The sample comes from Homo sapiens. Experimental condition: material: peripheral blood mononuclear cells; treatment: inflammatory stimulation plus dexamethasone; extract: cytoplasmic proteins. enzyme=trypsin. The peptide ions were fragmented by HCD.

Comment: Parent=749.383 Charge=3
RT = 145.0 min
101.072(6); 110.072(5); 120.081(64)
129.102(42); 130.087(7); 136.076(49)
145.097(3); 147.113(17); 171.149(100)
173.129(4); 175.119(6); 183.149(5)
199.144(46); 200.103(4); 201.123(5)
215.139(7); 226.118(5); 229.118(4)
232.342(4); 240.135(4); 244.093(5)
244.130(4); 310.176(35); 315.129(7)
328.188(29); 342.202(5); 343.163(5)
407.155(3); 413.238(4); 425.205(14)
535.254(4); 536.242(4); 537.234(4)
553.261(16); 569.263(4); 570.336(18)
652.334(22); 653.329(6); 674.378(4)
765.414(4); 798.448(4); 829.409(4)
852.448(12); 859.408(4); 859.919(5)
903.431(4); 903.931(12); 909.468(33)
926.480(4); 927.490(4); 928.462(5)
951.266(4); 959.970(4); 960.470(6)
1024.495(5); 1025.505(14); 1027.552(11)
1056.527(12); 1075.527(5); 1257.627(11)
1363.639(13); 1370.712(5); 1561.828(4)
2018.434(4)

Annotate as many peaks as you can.
147.11 y1 | 310.18 y2 | 425.21 y3 | 553.26 y4 | 652.33 y5 | 765.41 y6 | 852.45 y7 | 909.47 y8 | 1056.53 y9 | 1363.64 y12 | 903.43 y16^2 | 959.97 y17^2 | 1024.50 y18^2 | 199.14 b2 | 328.19 b3 | 1027.55 b10 | 129.10 y1-H2O | 130.09 y1-NH3 | 535.25 y4-H2O | 536.24 y4-NH3 | 859.41 y15-NH3^2 | 960.47 b18-NH3^2 | 171.15 a2 | 173.13 internal SL-CO | 200.10 internal AQ | 201.12 internal SL | 229.12 internal VE | 244.09 internal QD | 244.13 internal DK | 315.13 internal AQD | 342.20 internal VEL | 343.16 internal VQD | 407.16 internal QDY | 413.24 internal VELA | 101.07 imm(Q) | 120.08 imm(F) | 136.08 imm(Y)

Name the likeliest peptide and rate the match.
* VVELAQDKGSYFGSLVQDYK (prob. 99%)

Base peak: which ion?
Assignment for m/z 171.149: a2, i.e. the first 2 residues (VV), charge 1+, minus CO.